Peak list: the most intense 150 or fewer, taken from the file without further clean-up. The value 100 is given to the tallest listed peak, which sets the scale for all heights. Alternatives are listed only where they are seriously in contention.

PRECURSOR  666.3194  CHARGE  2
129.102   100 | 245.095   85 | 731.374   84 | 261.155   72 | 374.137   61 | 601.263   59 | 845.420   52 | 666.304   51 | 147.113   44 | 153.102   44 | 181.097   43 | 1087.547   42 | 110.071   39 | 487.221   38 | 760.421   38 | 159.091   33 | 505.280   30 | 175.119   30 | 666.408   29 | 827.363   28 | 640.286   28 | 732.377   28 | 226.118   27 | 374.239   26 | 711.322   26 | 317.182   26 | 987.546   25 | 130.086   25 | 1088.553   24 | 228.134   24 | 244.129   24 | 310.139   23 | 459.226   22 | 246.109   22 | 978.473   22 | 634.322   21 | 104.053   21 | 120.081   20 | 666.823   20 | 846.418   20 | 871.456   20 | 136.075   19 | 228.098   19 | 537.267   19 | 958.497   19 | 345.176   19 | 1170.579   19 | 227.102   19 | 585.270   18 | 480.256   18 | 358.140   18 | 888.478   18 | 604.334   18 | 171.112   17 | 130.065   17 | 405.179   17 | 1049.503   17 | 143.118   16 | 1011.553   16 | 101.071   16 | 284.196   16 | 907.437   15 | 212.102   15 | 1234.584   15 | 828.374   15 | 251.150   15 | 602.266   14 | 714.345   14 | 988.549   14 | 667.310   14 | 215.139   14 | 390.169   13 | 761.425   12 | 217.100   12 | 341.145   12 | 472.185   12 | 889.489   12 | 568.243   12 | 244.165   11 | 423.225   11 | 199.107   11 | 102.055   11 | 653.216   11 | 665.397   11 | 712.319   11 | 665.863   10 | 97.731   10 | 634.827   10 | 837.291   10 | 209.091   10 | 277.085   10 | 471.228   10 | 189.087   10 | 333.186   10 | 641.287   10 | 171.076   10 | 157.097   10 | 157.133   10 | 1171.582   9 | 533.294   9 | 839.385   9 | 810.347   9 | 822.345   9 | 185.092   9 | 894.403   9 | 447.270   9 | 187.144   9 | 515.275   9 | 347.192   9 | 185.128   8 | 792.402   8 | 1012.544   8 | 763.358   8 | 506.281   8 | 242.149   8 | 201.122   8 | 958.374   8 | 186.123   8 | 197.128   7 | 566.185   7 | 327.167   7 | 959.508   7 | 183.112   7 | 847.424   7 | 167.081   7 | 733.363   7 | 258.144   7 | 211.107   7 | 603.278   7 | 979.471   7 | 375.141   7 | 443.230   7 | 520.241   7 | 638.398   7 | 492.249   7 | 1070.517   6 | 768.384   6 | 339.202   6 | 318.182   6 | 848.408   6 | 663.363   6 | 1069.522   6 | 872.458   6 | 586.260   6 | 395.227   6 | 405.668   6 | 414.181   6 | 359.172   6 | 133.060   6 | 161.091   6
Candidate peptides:
1) PM(+15.99)EINPEMLNK [99%]
Calculated monoisotopic mass: 1330.6261 Da; Precursor mass error: -1.4 ppm; Intensity explained: 48%; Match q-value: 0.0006; Source protein: Ubiquitin carboxyl-terminal hydrolase isozyme L1 (Uchl1, Q9R0P9); Position in protein: 5-15; Organism: Mus musculus; Observed mass: 1330.624 Da
Annotated peaks:
Imm-E: 102.055
Imm-M: 104.053
y1-H2O: 129.102
y1-NH3: 130.086
y1: 147.113
b2-CH4SO: 181.097
a2: 217.100
y2-NH3: 244.129
b2: 245.095
y2: 261.155
b3-CH4SO: 310.139
internal NPE: 341.145
internal PEM: 358.140
internal MLN: 359.172
b3: 374.137
y3: 374.239
b3 iso1: 375.141
internal M(+15.99)EI: 390.169
b4-CH4SO: 423.225
a4: 459.226
internal PEML: 471.228
internal NPEM: 472.185
b4: 487.221
y4: 505.280
y4 iso1: 506.281
b5-CH4SO: 537.267
internal PEMLN: 585.270
b5: 601.263
b5 iso1: 602.266
y5: 634.322
y6-NH3: 714.345
y6: 731.374
y6 iso1: 732.377
b7-CH4SO: 763.358
b7: 827.363
b7 iso1: 828.374
y7: 845.420
y7 iso1: 846.418
y7 iso2: 847.424
b8-CH4SO: 894.403
y8: 958.497
y8 iso1: 959.508
y9-H2O: 1069.522
y9-NH3: 1070.517
y9: 1087.547
y9 iso1: 1088.553
y10-CH4SO: 1170.579
y10-CH4SO iso1: 1171.582
y10: 1234.584

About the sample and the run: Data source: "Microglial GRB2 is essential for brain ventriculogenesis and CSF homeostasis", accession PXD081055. Material from Mus musculus was analysed. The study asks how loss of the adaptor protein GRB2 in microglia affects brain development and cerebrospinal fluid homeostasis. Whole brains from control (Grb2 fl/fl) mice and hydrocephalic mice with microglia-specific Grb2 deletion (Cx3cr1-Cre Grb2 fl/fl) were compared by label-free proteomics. Experimental condition: material: whole brain; genotype: wild type (Grb2 fl/fl control). The peptides result from digestion with trypsin. Fragmentation: HCD; instrument: Q Exactive Plus.